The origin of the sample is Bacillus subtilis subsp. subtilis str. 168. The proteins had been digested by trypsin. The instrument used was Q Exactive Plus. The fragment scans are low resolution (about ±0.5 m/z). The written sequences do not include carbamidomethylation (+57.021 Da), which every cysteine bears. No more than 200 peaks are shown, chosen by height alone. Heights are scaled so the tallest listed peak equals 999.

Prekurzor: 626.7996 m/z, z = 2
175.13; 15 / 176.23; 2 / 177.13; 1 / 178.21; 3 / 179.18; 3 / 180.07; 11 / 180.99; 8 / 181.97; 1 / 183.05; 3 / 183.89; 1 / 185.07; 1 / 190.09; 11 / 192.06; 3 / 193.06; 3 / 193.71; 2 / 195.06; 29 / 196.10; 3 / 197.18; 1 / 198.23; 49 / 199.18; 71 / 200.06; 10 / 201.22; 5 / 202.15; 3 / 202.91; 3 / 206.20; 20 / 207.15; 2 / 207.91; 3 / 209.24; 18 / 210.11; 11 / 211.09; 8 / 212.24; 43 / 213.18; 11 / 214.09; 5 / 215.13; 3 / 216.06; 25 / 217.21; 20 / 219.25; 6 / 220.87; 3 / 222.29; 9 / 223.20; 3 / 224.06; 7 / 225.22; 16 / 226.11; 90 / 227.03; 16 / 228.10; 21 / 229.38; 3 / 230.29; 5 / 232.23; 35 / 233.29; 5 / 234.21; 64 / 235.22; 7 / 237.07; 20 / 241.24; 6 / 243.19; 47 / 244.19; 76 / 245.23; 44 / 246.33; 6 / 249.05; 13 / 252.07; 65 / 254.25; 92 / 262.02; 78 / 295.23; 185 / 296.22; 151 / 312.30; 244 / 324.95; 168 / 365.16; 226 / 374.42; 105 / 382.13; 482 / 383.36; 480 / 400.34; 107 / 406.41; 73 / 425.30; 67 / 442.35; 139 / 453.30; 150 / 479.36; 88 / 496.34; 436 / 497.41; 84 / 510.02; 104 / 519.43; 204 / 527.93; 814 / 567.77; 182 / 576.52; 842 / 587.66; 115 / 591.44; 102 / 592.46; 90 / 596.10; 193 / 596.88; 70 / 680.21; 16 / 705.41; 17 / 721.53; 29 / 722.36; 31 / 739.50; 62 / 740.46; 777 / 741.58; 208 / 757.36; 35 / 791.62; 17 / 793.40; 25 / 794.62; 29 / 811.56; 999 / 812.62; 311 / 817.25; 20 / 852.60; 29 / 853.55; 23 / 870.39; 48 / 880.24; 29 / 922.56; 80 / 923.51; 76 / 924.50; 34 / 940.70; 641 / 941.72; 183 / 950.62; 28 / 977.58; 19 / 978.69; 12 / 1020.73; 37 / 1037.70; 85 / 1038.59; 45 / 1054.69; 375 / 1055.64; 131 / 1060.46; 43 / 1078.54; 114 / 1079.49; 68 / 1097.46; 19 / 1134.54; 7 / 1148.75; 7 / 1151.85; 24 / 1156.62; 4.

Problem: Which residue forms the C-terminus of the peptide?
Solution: R, arginine.

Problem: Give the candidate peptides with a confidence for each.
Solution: TPNEADEIAHR [confident]

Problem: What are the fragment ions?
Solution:
y2 312.30
y4 496.34
y6 740.46
y7 811.56
y7(2+) 406.41
y8 940.70
y9 1054.69
y9(2+) 527.93
y10 1151.85
y10(2+) 576.52
b2 199.18
b4 442.35
b7 757.36
b8 870.39
b10 1078.54
y4-NH3 479.36
y6-H2O 722.36
y7-H2O 793.40
y7-NH3 794.62
y8-H2O 922.56
b4-NH3 425.30
b7-H2O 739.50
b8-H2O 852.60
b10-H2O 1060.46
b3-H2O or y2-NH3 295.23
y4 iso1 497.41
y6 iso1 741.58
y7 iso1 812.62
y8 iso1 941.72
y9 iso1 1055.64
b10 iso1 1079.49

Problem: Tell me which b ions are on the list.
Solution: b2, b4, b7, b8 and b10.

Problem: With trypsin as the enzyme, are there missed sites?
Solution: Count: 0.

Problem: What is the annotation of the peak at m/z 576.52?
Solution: m/z 576.52 is due to y10(2+), that is, the last 10 residues (PNEADEIAHR), charge 2+.